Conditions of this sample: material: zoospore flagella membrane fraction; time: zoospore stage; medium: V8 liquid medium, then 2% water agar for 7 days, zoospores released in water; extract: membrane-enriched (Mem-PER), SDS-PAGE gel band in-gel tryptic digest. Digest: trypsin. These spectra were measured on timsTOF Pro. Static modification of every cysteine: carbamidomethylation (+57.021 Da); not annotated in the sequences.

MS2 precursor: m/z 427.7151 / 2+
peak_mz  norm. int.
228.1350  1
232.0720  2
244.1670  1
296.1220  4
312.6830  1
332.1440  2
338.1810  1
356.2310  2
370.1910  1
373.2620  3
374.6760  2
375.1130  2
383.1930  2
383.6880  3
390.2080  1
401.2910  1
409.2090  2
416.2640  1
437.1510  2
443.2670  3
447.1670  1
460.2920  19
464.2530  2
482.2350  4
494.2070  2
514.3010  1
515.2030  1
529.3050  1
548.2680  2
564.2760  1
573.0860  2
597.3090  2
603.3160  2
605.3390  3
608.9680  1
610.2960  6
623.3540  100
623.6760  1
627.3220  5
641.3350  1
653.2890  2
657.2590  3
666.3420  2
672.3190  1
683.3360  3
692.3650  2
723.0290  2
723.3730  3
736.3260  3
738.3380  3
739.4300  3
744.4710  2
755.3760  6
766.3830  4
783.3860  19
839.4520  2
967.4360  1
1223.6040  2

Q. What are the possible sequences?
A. ACYSVVR, probability 0.99

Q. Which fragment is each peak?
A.
| m/z | ion |
|---|---|
| 232.0720 | b(2) |
| 356.2310 | y(3)-NH3 |
| 373.2620 | y(3) |
| 383.1930 | y(6)-H2O²⁺ |
| 383.6880 | y(6)-NH3²⁺ |
| 443.2670 | y(4)-NH3 |
| 460.2920 | y(4) |
| 605.3390 | y(5)-H2O |
| 623.3540 | y(5) |
| 783.3860 | y(6) |

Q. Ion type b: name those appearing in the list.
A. b2.

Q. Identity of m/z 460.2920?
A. The signal at m/z 460.2920 is annotated y(4): the last 4 residues (SVVR), charge 1+.

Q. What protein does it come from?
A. 40S ribosomal protein S3 (AM587_10010270, A0A0W8DYD6), residues 118 to 124; the same sequence is also encoded elsewhere (other genes: 1).

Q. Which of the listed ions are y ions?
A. y3, y4, y5 and y6.